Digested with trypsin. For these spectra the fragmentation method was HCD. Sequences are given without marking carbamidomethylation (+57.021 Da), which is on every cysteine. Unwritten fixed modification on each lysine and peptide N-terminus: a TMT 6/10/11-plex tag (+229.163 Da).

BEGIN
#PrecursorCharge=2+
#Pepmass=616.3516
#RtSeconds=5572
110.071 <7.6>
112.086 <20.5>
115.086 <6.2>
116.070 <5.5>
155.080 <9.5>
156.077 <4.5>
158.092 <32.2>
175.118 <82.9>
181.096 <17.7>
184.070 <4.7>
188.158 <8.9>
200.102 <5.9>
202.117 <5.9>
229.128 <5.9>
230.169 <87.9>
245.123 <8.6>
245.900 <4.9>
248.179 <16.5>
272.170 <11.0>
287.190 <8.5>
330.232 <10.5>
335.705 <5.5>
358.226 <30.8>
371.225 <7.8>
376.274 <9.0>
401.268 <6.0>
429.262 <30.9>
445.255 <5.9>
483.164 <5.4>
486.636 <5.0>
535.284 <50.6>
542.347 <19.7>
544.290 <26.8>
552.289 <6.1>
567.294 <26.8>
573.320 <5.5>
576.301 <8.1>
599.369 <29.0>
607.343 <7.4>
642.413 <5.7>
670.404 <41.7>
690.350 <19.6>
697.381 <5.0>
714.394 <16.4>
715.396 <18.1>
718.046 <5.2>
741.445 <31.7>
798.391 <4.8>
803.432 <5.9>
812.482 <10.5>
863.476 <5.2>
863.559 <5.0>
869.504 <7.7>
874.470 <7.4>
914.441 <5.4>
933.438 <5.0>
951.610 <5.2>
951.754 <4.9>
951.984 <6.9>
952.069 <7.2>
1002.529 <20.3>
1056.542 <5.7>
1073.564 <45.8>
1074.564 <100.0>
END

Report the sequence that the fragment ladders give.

Precursor (2+) at m/z 616.3516: neutral mass 1230.689 Da.

y series, C-terminal residue first, counted from water plus a proton (19.018):
y1 175.118: +156.100 = R
y 690.350: +515.232 = residues left unassigned
y 803.432: +113.082 = L/I
y 874.470: +71.038 = A
From the last y ion up to MH+: 357.23 = a mass that would fit Q, or A + G, after taking off the terminal +229.16

b ladder as read from the N-terminus, with a proton (1.007) as the base:
b1 287.190: +286.183 = G with the terminal +229.16
b2 358.226: +71.036 = A
b3 429.262: +71.036 = A
b4 542.347: +113.085 = L/I
b5 599.369: +57.022 = G
b6 670.404: +71.035 = A
b7 741.445: +71.041 = A
b8 812.482: +71.037 = A
b9 869.504: +57.022 = G
From the final b ion to the whole peptide (MH+ minus water): 344.18 = residues left unassigned

Across the two ladders, b 869.504 to the complement of y 175.118: 188.08 = a mass that would fit G + M, or S + T

These singly charged ions give only part of the sequence: GAALGAAAG(188.08 Da)R. Mass does not tell L from I, so L stands for either.

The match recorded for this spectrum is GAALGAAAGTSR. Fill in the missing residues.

- TS: calculated 188.080, observed 188.08
The whole peptide comes to 1230.688 Da, against 1230.689 measured.

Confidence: confident
Annotation: 112.086 imm(R-NH3) | 158.092 y1-NH3 | 175.118 y1 | 200.102 internal-GAA | 230.169 whole tag | 245.123 y2-NH3 | 287.190 b1 | 330.232 a2 | 358.226 b2 | 401.268 a3 | 429.262 b3 | 542.347 b4 | 599.369 b5 | 607.343 p-H2O^2+ | 642.413 a6 | 670.404 b6 | 690.350 y8 | 741.445 b7 | 803.432 y9 | 812.482 b8 | 869.504 b9 | 874.470 y10